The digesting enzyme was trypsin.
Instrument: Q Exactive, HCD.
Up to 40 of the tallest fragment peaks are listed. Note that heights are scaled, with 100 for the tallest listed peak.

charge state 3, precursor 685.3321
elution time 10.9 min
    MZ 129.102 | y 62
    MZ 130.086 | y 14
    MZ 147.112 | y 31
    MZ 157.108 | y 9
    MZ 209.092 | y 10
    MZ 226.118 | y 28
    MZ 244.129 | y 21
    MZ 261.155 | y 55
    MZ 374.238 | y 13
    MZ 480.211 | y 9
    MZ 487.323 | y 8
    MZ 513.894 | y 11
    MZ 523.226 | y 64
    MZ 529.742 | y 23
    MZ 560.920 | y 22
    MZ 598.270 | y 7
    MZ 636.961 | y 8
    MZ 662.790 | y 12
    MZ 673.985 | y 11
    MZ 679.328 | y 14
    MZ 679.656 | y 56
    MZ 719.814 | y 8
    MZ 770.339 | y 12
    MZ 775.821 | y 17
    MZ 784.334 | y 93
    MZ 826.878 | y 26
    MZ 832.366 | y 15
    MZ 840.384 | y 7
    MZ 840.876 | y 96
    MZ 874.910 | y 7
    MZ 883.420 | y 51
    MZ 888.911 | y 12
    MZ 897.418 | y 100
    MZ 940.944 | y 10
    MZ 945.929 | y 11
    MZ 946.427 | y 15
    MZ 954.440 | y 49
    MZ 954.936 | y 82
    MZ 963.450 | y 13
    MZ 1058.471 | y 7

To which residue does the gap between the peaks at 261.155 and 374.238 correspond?
The gap equals 113.083 and corresponds to leucine or isoleucine (L/I), which has a residue mass of 113.084.

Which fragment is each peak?
897.418: b15 2+, 840.876: b14 2+, 784.334: b13 2+, 954.936: b16 2+ iso1, 129.102: y1-H2O, 679.656: p-NH3 3+, 261.155: y2, 954.440: b16 2+, 147.112: y1, 226.118: PQ internal, 529.742: b9 2+, 244.129: y2-NH3, 775.821: b13-NH3 2+, 832.366: b14-NH3 2+, 946.427: b16-NH3 2+ iso1, 130.086: y1-NH3, 679.328: p-H2O 3+, 374.238: y3, 888.911: b15-NH3 2+, 662.790: b11 2+, 945.929: b16-NH3 2+, 719.814: b12 2+, 487.323: y4, 1058.471: b9, 598.270: b10 2+

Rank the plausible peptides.
RPQGSTC(cam)RDHENELLNK
Confidence in the match: near certain